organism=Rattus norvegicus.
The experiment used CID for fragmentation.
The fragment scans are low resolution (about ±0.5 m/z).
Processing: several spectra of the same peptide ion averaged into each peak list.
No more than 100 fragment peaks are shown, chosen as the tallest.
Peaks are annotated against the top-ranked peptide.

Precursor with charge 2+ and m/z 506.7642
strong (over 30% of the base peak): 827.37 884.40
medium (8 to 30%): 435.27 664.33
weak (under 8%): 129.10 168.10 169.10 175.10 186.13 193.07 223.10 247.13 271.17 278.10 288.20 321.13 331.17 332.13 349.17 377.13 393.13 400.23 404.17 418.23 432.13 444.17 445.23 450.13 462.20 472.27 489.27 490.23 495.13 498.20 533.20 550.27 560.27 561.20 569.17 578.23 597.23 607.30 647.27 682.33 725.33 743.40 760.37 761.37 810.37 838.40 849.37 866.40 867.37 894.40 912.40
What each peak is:
175.10: y1
331.17: b3-H2O
349.17: b3
418.23: y3-NH3
435.27: y3
578.23: b6
607.30: y5
647.27: y6-NH3
664.33: y6
725.33: b7
827.37: y7
866.40: y8-H2O
867.37: y8-NH3
884.40: y8
Call: KGYGGDFLR - 0.99
Modifications: none; Theoretical neutral mass: 1011.5138 Da; Intensity explained: 75%; Backbone bonds with an ion: 7 of 8; Protein's organism: Rattus norvegicus; Order not shown by the fragments: G5-D6